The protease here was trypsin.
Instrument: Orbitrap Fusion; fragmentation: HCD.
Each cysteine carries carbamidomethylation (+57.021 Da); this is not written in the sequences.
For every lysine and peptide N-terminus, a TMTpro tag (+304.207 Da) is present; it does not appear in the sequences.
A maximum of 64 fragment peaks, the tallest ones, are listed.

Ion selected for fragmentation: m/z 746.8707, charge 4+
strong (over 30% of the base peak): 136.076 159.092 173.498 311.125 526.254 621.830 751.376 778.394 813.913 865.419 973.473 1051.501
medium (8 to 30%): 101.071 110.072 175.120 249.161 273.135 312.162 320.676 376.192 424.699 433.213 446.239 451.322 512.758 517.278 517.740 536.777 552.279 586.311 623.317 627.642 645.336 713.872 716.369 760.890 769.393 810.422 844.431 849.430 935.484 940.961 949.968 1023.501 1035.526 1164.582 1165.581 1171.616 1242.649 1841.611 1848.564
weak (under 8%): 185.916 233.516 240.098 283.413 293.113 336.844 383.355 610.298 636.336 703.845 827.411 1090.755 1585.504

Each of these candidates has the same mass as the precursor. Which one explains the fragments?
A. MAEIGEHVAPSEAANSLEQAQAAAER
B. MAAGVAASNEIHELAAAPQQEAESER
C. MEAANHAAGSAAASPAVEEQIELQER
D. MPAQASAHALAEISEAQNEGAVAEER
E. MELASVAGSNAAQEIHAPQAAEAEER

(A)
b and y ions that find a matching peak: 19 for A, 2 for B, 2 for C, 1 for D and 1 for E.

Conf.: secure
Marked peaks: [(175.120, "y1"), (446.239, "y4"), (517.278, "y5"), (645.336, "y6"), (716.369, "y7"), (844.431, "y8"), (973.473, "y9"), (636.336, "b3"), (935.484, "b6"), (536.777, "b7++"), (1171.616, "b8"), (586.311, "b8++"), (1242.649, "b9"), (621.830, "b9++"), (713.872, "b11++"), (778.394, "b12++"), (813.913, "b13++"), (849.430, "b14++"), (949.968, "b16++"), (827.411, "y8-NH3"), (769.393, "b12-H2O++"), (940.961, "b16-H2O++"), (101.071, "immonium Q"), (110.072, "immonium H")]